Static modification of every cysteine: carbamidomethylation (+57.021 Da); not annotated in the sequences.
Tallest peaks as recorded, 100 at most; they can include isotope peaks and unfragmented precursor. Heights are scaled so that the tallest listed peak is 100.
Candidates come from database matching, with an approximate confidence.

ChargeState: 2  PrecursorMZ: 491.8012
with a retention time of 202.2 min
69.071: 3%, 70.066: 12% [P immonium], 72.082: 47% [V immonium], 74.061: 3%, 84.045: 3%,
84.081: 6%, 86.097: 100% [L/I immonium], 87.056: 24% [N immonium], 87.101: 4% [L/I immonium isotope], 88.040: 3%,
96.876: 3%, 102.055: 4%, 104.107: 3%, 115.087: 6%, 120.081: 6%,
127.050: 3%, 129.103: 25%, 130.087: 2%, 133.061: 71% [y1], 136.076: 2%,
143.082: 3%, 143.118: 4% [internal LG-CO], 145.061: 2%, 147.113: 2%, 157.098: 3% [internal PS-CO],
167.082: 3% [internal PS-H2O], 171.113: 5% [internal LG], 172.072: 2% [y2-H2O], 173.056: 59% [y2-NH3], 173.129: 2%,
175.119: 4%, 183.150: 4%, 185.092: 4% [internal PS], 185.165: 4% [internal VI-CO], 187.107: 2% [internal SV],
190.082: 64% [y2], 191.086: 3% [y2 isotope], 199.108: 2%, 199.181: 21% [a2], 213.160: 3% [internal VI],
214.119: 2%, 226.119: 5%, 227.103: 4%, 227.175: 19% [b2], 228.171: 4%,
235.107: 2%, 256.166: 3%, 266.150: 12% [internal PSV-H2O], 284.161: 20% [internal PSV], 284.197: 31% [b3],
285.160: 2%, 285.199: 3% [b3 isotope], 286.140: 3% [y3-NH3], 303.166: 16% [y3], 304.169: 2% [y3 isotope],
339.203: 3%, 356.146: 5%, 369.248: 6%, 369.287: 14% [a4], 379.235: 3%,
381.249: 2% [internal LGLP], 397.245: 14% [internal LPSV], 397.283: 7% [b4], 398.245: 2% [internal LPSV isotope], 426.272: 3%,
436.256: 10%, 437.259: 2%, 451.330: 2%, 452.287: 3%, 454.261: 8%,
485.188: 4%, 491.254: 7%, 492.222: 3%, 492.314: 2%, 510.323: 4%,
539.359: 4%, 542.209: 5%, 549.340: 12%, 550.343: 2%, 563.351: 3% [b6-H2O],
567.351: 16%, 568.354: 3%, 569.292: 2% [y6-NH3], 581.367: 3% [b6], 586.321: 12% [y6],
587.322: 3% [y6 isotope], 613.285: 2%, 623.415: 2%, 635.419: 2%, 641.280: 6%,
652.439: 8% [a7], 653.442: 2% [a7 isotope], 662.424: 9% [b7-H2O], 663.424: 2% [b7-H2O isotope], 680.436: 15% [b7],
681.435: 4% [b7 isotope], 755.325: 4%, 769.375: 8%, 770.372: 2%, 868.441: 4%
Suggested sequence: ILGLPSVIGN (0.99)
Modifications: none
Calculated mass: 981.5859 Da
Error: +2.0 ppm
Share of listed intensity explained: 72%
Cleavages seen: 7 of 9
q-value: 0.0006
Residues the ladder does not order: P5-S6

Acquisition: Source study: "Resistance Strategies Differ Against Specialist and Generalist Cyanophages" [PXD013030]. Recorded for this sample: organism: Synechococcus; treatment: cyanophage infection. The protease used was trypsin. Setup: Q Exactive, HCD.